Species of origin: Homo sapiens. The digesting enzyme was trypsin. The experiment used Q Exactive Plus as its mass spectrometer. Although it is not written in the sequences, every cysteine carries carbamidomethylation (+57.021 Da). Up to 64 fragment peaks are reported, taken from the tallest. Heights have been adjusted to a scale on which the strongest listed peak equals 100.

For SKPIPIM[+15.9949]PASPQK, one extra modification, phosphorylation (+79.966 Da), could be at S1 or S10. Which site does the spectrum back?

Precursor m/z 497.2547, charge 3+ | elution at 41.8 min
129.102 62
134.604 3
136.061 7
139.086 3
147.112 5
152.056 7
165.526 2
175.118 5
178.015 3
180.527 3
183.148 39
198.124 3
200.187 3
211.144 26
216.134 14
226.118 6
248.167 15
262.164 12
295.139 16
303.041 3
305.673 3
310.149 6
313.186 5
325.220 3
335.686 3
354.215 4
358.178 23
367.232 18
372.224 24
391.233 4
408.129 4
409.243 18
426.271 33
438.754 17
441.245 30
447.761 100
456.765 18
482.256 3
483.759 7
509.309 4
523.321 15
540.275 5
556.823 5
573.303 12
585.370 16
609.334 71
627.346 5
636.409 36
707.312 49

S10 fits b4 at 426.271, b6 at 636.409 and y6 at 707.312; the alternative, S1, fails to. Position of the modification: S10. Written out: SKPIPIM[+15.9949]PAS[+79.9663]PQK.

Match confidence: firm
What each peak is: y1 = 147.112; y3 = 372.224; y6 = 707.312; b2 = 216.134; b3 = 313.186; b4 = 426.271; b5 = 523.321; b5++ = 262.164; b6 = 636.409; y1-H2O = 129.102; y3-H2O = 354.215; y4-H3PO4 = 441.245; y6-H3PO4 = 609.334; y9-H3PO4++ = 483.759; b2-H2O = 198.124; b4-NH3 = 409.243; internal PI-CO = 183.148; internal PI = 211.144; internal PQ = 226.118; internal PIM[+15.9949] = 358.178